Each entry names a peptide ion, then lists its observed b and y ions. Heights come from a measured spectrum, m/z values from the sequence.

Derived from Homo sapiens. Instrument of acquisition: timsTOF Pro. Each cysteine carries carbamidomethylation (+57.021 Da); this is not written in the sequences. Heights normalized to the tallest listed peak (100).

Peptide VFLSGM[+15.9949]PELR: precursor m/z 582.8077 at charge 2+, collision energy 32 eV
```
• 417.2456 — 88 <y3>
• 514.2984 — 100 <y4>
• 661.3338 — 30 <y5>
• 718.3552 — 84 <y6>
• 805.3873 — 69 <y7>
• 918.4713 — 50 <y8>
```

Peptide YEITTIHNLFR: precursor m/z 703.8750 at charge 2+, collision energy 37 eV
```
• 293.1132 — 59 <b2>
• 549.3143 — 27 <y4>
• 608.2926 — 60 <b5>
• 686.3733 — 61 <y5>
• 799.4573 — 37 <y6>
• 858.4356 — 100 <b7>
• 900.5050 — 93 <y7>
• 1001.5527 — 61 <y8>
• 1114.6367 — 72 <y9>
• 1232.6310 — 20 <b10>
• 1243.6793 — 37 <y10>
```

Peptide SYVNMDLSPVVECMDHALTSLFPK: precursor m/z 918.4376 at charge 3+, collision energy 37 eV
```
• 350.1711 — 92 <b3>
• 464.2140 — 26 <b4>
• 507.2926 — 31 <y9^2>
• 591.3501 — 46 <y5>
• 595.2545 — 72 <b5>
• 710.2814 — 63 <b6>
• 774.8629 — 91 <y13^2>
• 823.3655 — 56 <b7>
• 876.5189 — 38 <y8>
• 910.3975 — 82 <b8>
• 922.4577 — 72 <y16^2>
• 965.9737 — 100 <y17^2>
• 1080.0292 — 97 <y19^2>
• 1106.5187 — 50 <b10>
• 1145.5494 — 71 <y20^2>
• 1202.5709 — 69 <y21^2>
```